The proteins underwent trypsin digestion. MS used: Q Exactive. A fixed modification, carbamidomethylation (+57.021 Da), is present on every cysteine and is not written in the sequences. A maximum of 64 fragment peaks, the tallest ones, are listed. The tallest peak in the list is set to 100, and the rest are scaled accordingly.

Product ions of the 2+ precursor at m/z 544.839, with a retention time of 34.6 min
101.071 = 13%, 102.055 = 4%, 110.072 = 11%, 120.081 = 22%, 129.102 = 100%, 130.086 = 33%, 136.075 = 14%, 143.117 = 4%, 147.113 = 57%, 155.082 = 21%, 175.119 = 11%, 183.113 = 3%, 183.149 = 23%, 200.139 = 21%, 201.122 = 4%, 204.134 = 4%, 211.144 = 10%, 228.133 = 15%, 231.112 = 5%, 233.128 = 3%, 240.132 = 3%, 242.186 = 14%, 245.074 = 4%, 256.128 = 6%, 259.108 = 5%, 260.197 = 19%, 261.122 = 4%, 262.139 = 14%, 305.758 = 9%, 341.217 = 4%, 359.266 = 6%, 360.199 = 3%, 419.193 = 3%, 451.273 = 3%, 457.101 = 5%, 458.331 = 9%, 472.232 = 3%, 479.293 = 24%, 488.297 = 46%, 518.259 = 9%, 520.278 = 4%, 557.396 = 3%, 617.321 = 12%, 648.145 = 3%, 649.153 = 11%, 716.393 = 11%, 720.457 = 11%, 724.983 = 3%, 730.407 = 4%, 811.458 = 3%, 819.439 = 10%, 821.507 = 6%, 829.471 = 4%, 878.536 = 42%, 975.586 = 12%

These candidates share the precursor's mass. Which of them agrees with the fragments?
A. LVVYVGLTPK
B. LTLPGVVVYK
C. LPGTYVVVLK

C. Per candidate, the matched b and y ions number 3 for A, 3 for B and 13 for C.

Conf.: 99%
Peak identities: y1-H2O 129.102; y1-NH3 130.086; Imm-Y 136.075; y1 147.113; int PG 155.082; a2 183.149; b2 211.144; y2-H2O 242.186; int PGT 256.128; y2 260.197; y3 359.266; int PGTY 419.193; y4 458.331; y9-H2O^2 479.293; y9^2 488.297; int PGTYV 518.259; y5 557.396; y6 720.457; b7 730.407; b8-H2O 811.458; y7 821.507; b8 829.471; y8 878.536; y9 975.586